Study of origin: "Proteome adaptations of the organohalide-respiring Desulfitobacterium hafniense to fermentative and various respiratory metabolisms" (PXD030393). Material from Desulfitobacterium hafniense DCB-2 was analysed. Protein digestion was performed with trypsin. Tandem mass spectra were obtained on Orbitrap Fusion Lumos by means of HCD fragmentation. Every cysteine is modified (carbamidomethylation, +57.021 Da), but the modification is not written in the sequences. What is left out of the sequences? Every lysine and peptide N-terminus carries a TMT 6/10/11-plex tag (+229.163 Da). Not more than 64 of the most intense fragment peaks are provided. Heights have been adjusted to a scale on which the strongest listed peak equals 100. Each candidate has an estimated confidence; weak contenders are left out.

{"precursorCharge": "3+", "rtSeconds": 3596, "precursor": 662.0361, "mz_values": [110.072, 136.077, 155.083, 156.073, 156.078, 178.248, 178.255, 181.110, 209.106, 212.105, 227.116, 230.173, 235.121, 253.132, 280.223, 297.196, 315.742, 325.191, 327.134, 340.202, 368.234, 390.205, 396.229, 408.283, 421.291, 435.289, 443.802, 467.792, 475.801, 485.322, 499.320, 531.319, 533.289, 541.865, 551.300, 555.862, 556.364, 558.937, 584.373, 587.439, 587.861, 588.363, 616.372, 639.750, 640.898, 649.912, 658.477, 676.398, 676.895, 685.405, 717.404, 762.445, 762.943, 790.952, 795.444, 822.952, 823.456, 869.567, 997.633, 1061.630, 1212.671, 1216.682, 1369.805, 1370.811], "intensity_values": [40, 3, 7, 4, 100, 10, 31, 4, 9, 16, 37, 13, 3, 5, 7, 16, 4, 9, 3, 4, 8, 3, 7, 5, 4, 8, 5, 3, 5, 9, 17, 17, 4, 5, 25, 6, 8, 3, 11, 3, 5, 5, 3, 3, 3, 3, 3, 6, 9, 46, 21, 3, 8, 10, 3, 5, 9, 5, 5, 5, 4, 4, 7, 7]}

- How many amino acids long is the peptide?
  It has 15 residues.

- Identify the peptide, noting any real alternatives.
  {"KAM(+15.99)QQIGSDPGGIAH": "confident"}

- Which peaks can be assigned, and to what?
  [(110.072, "H immonium"), (155.083, "int(PG)"), (156.078, "y1+"), (209.106, "y2-H2O+"), (212.105, "int(PGG)"), (227.116, "y2+"), (230.173, "whole tag"), (325.191, "int(PGGI)"), (327.134, "int(DPGG)"), (340.202, "y3+"), (396.229, "int(PGGIA)"), (531.319, "b5++"), (551.300, "y6+"), (587.439, "b1+"), (587.861, "b6++"), (588.363, "b6++ isotope"), (616.372, "b7++"), (658.477, "b2+"), (717.404, "b9++"), (822.952, "b12++"), (823.456, "b12++ isotope"), (869.567, "b4-CH4SO+"), (997.633, "b5-CH4SO+"), (1061.630, "b5+"), (1369.805, "b9-CH4SO+"), (1370.811, "b9-CH4SO+ isotope")]

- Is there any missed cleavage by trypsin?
  Yes; the enzyme missed 1, after K1.

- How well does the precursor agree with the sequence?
  The deviation from the calculated m/z of 662.0277 is +12.7 ppm.